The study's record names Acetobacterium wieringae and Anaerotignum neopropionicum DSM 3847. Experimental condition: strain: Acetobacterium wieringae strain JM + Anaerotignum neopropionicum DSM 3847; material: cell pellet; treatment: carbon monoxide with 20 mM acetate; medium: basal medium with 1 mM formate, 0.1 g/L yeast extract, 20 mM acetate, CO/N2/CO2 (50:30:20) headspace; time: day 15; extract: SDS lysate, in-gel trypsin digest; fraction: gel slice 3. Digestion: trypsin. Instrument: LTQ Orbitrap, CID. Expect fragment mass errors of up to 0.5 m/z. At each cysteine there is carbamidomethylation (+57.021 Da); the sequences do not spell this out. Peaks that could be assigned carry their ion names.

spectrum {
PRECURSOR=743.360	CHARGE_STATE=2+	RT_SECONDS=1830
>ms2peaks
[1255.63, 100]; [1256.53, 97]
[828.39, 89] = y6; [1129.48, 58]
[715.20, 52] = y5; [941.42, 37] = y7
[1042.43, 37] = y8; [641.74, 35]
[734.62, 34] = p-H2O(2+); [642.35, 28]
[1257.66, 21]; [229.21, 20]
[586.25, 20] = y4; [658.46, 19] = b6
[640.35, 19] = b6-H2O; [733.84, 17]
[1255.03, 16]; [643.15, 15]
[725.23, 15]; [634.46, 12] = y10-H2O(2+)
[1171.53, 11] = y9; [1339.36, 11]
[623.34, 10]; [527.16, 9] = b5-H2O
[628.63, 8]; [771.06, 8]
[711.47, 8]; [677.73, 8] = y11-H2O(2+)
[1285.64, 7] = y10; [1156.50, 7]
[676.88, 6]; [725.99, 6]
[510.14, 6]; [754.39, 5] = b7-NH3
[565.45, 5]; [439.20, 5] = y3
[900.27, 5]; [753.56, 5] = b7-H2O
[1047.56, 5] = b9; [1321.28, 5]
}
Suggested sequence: ISNETIIEM[Oxidation]YEK - 99%
Modifications: oxidation on M9 | Calculated monoisotopic mass: 1484.7069 Da | Explained intensity: 43% | Cleavages seen: 8 of 11 | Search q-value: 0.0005 | Taxon: Acetobacterium wieringae